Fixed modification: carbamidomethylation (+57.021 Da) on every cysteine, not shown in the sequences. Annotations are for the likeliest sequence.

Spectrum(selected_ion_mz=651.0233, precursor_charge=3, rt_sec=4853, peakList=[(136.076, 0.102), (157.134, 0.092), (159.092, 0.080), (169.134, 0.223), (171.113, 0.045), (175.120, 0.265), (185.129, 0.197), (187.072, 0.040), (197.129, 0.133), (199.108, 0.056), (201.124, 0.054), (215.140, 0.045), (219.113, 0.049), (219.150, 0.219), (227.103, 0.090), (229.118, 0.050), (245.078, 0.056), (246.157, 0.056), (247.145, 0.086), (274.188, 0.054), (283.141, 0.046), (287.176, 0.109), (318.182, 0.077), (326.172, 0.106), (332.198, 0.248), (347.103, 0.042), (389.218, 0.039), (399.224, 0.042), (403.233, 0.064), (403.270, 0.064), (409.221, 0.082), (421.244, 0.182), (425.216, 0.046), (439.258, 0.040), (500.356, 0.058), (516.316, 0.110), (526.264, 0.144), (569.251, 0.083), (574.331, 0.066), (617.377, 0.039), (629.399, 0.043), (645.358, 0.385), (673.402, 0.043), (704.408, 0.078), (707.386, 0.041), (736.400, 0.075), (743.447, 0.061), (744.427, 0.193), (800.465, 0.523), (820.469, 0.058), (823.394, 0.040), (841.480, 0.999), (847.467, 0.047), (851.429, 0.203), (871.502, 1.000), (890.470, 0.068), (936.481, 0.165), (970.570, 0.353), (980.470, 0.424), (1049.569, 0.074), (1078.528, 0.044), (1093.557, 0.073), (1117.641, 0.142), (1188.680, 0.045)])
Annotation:
* 175.12 = y1
* 403.23 = y3
* 516.32 = y4
* 645.36 = y5
* 744.43 = y6
* 841.48 = y7
* 421.24 = y7++
* 425.22 = b3-NH3
* 526.26 = b4-NH3
* 736.40 = b6-NH3
* 851.43 = b7-NH3
* 980.47 = b8-NH3
* 1093.56 = b9-NH3
* 326.17 = int(PID)
* 439.26 = int(EIPV)
Call: [Carbamyl]-LERTPIDEIPVEIVER
Estimated confidence: low, 40%
Competing matches: something unlisted [low, 60%]

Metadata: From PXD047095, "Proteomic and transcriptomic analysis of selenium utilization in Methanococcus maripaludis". This one is from Methanococcus maripaludis. Conditions of this sample: strain: JJ (DSM 2067); genome: CP026606; material: cells; medium: McSe medium. Proteolysis: trypsin. Data were collected with HCD fragmentation on Q Exactive.